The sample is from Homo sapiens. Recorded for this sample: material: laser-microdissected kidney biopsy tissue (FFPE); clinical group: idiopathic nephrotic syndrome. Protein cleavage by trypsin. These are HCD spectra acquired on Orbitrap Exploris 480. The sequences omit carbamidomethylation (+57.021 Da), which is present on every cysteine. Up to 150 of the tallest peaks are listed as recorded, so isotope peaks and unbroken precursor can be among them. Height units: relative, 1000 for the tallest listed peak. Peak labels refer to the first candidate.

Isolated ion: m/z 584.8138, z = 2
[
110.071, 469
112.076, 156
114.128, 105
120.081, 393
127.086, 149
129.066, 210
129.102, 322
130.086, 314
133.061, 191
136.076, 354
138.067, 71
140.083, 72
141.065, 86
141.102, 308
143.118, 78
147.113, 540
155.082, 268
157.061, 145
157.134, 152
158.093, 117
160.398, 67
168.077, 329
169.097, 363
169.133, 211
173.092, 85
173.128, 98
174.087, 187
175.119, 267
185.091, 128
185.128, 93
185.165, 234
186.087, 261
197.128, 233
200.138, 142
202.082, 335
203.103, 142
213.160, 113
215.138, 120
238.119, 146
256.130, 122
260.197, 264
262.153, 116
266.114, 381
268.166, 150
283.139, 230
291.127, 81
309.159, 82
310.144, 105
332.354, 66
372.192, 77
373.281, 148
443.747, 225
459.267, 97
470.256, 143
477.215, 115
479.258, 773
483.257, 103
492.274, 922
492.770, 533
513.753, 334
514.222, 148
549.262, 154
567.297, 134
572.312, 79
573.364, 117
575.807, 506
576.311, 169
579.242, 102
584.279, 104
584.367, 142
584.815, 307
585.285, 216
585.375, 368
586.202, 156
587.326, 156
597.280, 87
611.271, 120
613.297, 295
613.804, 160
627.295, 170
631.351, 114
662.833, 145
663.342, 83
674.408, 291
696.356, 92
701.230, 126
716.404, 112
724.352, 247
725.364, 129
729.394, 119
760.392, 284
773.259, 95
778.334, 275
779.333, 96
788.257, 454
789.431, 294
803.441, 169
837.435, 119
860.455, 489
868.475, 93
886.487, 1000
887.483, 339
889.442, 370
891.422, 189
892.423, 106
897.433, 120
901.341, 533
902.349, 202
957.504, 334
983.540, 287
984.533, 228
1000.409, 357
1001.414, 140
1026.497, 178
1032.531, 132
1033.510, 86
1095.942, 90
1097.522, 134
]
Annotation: y1 (147.11) | y2 (260.20) | y3 (373.28) | y5 (573.36) | y6 (674.41) | y7 (789.43) | y8 (886.49) | y8 2+ (443.75) | y9 (983.54) | y9 2+ (492.27) | b2 (186.09) | b3 (283.14) | y1-H2O (129.10) | y1-NH3 (130.09) | y8-H2O (868.48) | b2-H2O (168.08) | b3-NH3 (266.11) | b6-NH3 (579.24) | b8-H2O (778.33) | b9-H2O (891.42) | a2 (158.09) | precursor-H2O 2+ (575.81) | precursor 2+ (584.82) | internal PDTAEI (627.30) | precursor-H2O 2+ iso1 (576.31) | b8-H2O iso1 (779.33) | y8 iso1 (887.48) | b9-H2O iso1 (892.42)
Assignment: QGPPDTAEIIK, probability 0.99
PTMs: none; Chemical formula: C51H85N13O18; Theoretical neutral mass: 1167.6136 Da; Precursor error: -0.4 ppm; Cleavages seen: 8 of 10; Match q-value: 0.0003; Protein match: Alpha-ketoglutarate dehydrogenase component 4 (KGD4, P82909); Species: Homo sapiens; Precursor neutral mass: 1167.613 Da; Specificity: one end was not made by the enzyme; Order taken from the database: Q1-G2, A7-E8